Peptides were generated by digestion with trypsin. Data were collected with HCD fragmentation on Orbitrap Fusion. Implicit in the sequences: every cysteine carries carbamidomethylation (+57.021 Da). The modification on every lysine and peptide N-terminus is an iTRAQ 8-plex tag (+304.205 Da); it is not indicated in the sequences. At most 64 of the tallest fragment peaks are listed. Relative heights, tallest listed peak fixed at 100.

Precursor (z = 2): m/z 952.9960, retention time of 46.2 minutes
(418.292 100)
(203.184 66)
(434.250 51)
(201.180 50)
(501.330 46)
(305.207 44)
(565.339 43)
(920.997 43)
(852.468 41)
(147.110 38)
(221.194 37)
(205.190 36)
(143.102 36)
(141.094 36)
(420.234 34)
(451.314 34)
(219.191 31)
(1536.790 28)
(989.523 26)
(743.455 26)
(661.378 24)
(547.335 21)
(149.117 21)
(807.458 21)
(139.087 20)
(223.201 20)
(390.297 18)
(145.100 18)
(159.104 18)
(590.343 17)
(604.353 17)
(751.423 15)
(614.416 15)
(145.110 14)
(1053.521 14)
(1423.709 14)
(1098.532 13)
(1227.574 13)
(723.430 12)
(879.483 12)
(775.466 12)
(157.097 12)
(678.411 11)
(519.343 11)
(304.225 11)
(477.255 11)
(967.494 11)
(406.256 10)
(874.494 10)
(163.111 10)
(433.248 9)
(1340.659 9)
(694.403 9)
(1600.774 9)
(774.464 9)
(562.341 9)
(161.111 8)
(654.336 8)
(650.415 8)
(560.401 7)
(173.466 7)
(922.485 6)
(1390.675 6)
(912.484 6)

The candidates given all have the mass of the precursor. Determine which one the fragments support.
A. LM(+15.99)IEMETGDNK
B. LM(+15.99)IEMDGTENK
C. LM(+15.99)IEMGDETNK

Answer: B

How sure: very strong
Fragment ions: {"a1": 390.297, "b1": 418.292, "y1": 451.314, "b2-CH4SO": 501.330, "b2": 565.339, "b3-CH4SO": 614.416, "a3": 650.415, "b3": 678.411, "y3": 694.403, "b4-CH4SO": 743.455, "b4": 807.458, "y5": 852.468, "b5-CH4SO": 874.494, "precursor-CH4SO++": 920.997, "y6": 967.494, "b6-CH4SO": 989.523, "b6": 1053.521, "y7": 1098.532, "y8": 1227.574, "y9": 1340.659, "b10-CH4SO": 1390.675}